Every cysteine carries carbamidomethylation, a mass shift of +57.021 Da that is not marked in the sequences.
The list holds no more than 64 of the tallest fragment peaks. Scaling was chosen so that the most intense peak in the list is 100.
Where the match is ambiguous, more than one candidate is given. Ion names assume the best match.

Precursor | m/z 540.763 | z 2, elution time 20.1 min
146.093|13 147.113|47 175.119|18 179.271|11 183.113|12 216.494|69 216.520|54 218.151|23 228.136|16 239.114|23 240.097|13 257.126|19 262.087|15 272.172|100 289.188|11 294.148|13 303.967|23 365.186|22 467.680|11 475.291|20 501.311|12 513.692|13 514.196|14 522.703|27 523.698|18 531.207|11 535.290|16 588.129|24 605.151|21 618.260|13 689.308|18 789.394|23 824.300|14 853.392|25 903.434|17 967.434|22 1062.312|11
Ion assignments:
147.113 y1
294.148 y2
365.186 y3
535.290 y5
853.392 y8
967.434 y9
228.136 b2
789.394 y8-CH4SO
903.434 y9-CH4SO
Rank 1: INGNM(+15.99)GLAM(+15.99)K
Reliability: 0.99
Mods: oxidation on M5 and oxidation on M9
Elemental formula: C43H77N13O15S2
Intensity explained: 24%
Protein: Sterol carrier protein 2 (SCP2, P07857)
Location: 521-530

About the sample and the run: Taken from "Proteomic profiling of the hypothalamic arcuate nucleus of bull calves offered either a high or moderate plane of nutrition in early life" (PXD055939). The sample was obtained from Bos taurus. The study asks how a high versus moderate plane of nutrition from 2 to 12 weeks of age affects the proteome of the hypothalamic arcuate nucleus in dairy bull calves, in the context of earlier reproductive development. Arcuate nucleus tissue was collected at 12 weeks of age from calves in both diet groups and analysed by label-free proteomics, alongside miRNA and mRNA sequencing. Sample conditions: material: hypothalamic arcuate nucleus. Proteolysis: trypsin. For these measurements the instrument was Q Exactive HF and fragmentation was done by HCD.